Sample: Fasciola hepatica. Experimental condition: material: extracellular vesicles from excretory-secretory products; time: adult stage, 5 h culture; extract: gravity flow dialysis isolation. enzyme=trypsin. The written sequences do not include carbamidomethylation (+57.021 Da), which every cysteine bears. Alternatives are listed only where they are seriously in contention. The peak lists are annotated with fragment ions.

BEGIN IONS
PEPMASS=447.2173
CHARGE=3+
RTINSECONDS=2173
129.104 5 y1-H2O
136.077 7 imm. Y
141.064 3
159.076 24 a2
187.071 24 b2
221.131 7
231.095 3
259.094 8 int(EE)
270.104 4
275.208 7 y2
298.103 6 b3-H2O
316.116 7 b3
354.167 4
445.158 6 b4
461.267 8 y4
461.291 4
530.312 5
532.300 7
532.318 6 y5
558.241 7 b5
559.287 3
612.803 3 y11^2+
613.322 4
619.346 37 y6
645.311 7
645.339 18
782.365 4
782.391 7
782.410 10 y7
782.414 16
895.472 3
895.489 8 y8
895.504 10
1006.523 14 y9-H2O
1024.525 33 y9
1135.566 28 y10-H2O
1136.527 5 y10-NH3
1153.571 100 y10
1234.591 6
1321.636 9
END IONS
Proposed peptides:
1. DAEELYSAGEKK: 99%
PTMs: none
Elemental formula: C57H90N14O23
Theoretical neutral mass: 1338.6303 Da
Share of listed intensity explained: 74%
Cleavages seen: 9 of 11
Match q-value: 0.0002